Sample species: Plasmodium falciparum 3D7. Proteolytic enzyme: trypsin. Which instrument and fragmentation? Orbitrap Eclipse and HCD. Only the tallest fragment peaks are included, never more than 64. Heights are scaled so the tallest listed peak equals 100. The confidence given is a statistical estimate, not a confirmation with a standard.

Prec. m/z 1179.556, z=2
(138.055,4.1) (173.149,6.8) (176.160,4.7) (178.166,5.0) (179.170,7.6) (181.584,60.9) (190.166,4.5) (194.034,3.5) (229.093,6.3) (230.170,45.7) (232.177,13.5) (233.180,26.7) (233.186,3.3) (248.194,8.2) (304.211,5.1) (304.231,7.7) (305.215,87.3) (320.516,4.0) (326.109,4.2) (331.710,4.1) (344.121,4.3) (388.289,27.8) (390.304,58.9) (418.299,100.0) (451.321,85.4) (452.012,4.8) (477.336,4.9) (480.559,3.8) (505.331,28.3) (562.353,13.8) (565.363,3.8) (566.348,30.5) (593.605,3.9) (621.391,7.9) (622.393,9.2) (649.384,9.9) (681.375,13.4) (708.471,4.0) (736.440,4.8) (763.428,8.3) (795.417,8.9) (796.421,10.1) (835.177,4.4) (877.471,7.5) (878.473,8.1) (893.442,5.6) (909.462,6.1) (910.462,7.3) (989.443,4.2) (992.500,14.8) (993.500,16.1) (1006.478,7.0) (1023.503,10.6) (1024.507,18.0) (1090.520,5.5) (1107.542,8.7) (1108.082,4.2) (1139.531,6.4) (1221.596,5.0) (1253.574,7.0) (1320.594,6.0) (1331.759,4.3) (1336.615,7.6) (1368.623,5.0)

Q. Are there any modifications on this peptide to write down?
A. Yes; a TMTpro tag on the N-terminus and a TMTpro tag on K16.

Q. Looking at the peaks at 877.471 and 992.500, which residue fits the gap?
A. It works out to 115.029, which fits aspartate (D) (residue mass 115.027).

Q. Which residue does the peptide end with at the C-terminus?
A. Lysine [K].

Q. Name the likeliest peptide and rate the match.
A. [TMTpro]-ISGSNNDNNDNNNDDK[TMTpro] (0.99)

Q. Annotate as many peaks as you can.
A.
229.093: NN internal
305.215: cleaved tag
344.121: NND internal
390.304: a1+
418.299: b1+
451.321: y1+
477.336: a2+
505.331: b2+
562.353: b3+
566.348: y2+
621.391: a4+
649.384: b4+
681.375: y3+
763.428: b5+
795.417: y4+
877.471: b6+
878.473: b6+ isotope
909.462: y5+
992.500: b7+
993.500: b7+ isotope
1006.478: y6-NH3+
1023.503: y6+

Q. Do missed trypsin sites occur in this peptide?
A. None were missed.

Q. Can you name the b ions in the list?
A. b1, b2, b3, b4, b5, b6 and b7.

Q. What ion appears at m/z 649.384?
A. m/z 649.384 corresponds to b4+, i.e. the first 4 residues (ISGS), charge 1+.